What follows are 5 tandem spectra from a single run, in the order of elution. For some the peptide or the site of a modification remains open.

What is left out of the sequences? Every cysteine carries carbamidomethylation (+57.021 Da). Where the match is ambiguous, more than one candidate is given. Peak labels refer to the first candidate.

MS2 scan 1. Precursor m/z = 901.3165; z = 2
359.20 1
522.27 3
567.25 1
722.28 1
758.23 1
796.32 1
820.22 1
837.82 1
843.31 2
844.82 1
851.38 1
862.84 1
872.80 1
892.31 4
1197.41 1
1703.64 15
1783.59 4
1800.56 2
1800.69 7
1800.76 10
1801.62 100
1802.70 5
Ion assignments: y3 +PSR at 359.20 | y4 +Y at 522.27 | y12++ at 722.28 | precursor-H2O++ at 892.31 | precursor at 1801.62
Peptide call: DY[+79.9663]GHSSS[+79.9663]RDDYPSR (confidence 0.20) / DY[+79.9663]GHS[+79.9663]SSRDDYPSR (confidence 0.15) / DY[+79.9663]GHSS[+79.9663]SRDDYPSR (confidence 0.15) / another sequence or form (confidence 0.50)
Same sequence; the site is what is uncertain.

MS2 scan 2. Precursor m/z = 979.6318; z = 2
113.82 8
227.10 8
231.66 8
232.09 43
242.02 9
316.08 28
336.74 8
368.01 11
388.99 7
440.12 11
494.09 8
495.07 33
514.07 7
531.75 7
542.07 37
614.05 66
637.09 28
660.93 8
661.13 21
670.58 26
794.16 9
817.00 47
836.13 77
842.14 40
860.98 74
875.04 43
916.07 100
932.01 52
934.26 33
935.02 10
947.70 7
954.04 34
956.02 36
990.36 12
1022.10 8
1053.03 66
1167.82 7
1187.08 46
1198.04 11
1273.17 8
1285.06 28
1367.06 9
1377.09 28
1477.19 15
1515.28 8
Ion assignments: nothing assigned
Peptide call: no peptide assigned

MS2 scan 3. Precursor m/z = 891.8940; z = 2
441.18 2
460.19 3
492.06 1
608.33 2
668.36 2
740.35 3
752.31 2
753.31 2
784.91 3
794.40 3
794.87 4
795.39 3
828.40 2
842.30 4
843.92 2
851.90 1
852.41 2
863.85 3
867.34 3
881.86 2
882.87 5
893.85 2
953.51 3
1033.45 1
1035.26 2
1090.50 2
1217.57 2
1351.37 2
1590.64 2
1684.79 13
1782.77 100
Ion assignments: nothing assigned
Peptide call: no confident match

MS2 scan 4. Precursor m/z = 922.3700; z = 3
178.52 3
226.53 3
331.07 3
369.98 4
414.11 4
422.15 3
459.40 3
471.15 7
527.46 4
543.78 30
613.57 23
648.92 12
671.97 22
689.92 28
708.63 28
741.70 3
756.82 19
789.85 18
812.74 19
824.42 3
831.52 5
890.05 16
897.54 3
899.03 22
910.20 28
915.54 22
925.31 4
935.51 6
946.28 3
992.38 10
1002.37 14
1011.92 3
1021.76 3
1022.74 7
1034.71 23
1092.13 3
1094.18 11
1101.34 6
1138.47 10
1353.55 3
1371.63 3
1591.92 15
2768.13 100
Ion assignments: nothing assigned
Peptide call: no reliable match

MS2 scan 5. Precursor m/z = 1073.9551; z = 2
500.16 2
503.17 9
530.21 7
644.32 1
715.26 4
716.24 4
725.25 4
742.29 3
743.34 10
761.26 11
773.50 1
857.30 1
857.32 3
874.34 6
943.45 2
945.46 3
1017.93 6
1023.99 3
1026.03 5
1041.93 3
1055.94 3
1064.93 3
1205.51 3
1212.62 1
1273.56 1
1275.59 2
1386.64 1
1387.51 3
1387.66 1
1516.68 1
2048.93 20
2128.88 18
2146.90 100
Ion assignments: y6 at 743.34 | y8 +SL at 943.45 | y11 +TND at 1273.56 | y12 +L at 1386.64 | b5 at 503.17 | b7 +EE at 761.26 | b8 +L at 874.34 | b8-NH3 at 857.32 | precursor at 2146.90 | y12 isotope at 1387.66
Peptide call: NSADDEELTNDSLTLS[+79.9663]QSK (confidence 0.35) / NSADDEELTNDSLTLSQS[+79.9663]K (confidence 0.35) / NSADDEELTNDSLT[+79.9663]LSQSK (confidence 0.15) / another sequence or form (confidence 0.15)
Same sequence; the site is what is uncertain.
Taxon: Homo sapiens

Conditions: Sample origin: Homo sapiens. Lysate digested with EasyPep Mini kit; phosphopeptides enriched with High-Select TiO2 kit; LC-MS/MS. The sample: strain: HEK293T; material: cell lysate; extract: TiO2 phosphopeptide enrichment. Enzyme used for proteolysis: trypsin.